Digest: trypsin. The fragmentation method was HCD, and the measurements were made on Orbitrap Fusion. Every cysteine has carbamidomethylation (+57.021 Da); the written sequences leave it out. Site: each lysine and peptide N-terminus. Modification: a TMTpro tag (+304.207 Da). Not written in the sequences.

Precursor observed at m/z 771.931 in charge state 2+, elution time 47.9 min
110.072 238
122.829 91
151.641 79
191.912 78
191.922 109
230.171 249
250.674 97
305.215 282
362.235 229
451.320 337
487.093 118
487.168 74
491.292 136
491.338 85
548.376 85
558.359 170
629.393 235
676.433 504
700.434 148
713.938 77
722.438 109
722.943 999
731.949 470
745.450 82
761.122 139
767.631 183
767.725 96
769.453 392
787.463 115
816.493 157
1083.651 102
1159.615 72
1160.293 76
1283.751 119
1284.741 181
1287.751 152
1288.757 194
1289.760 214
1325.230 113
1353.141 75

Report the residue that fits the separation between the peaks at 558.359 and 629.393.
The spacing comes out at 71.034. That corresponds to alanine (A), residue mass 71.037.

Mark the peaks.
722.943 precursor-98^2+
676.433 y3
769.453 b6-98
451.320 y1
305.215 cleaved tag
629.393 b4
362.235 b1
558.359 b3
816.493 y5-98
700.434 b5
1083.651 y8-98
745.450 y4-98

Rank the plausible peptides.
- GPVAAS(ph)PQK: 99%

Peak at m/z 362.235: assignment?
You are looking at b1 at m/z 362.235, which corresponds to the first residue (G), charge 1+.

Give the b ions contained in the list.
b1, b3, b4 and b5.

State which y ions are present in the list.
y1 and y3.

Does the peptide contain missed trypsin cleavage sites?
Zero missed sites.